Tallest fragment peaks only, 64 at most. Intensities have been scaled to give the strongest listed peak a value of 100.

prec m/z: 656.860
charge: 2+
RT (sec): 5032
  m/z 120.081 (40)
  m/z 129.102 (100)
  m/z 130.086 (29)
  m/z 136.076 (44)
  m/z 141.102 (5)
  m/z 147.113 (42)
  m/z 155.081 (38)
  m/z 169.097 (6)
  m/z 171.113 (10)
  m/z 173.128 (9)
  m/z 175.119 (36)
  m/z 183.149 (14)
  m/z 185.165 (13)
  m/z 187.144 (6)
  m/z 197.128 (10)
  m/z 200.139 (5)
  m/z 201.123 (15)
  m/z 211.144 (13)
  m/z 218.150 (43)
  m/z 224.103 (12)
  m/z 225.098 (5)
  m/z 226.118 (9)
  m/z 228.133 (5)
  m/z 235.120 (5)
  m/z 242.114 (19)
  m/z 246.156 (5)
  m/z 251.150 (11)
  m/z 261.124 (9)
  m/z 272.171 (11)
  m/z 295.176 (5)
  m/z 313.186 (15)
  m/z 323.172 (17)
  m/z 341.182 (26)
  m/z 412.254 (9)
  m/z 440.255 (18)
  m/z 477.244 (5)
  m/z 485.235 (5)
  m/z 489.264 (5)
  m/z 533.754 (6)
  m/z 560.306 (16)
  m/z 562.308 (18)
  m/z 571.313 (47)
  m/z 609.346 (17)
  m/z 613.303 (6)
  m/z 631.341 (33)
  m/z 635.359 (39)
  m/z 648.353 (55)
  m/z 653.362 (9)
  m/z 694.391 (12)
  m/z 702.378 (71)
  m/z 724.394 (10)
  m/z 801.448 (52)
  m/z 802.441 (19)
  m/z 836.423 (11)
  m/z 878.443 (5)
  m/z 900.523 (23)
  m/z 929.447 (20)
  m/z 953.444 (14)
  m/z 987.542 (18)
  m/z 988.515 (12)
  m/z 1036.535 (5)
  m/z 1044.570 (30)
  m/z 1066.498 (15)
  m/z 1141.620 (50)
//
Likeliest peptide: [Carbamyl]-KPGSVVAAAAAEAK
Est. probability: 99%
PTMs: carbamylation on the N-terminus | Chemical formula: C56H97N17O19 | Calculated monoisotopic mass: 1311.7147 Da | From protein: Methyl-CpG-binding protein 2 (MECP2, P51608) | Protein positions: 271-284 | Protein's organism: Homo sapiens
Labelled peaks: y1-H2O (129.102), y1-NH3 (130.086), y1 (147.113), internal-PG (155.081), internal-VA (171.113), y2-H2O (200.139), y2-NH3 (201.123), y2 (218.150), internal-PGS-H2O (224.103), internal-PGS (242.114), b2-H2O (251.150), internal-VAAA (313.186), internal-PGSV (341.182), y5 (489.264), y6 (560.306), y13-H2O++ (562.308), y13++ (571.313), y7 (631.341), p-NH3++ (648.353), y8 (702.378), y9 (801.448), y10 (900.523), y11 (987.542), y12 (1044.570), y13 (1141.620)

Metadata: Source organism: Homo sapiens. HEK293 protein digest; peptides focused on 7 cm IPG strips (pH 3-10 linear or other gradients), strips cut into pieces, peptides eluted and analysed by LC-MS/MS on a Q Exactive. Recorded for this sample: run type: fraction series; strain: HEK293; material: cells; dose: 250 µg peptide; fraction: 06. Enzyme: trypsin. The peptide ions were fragmented by HCD.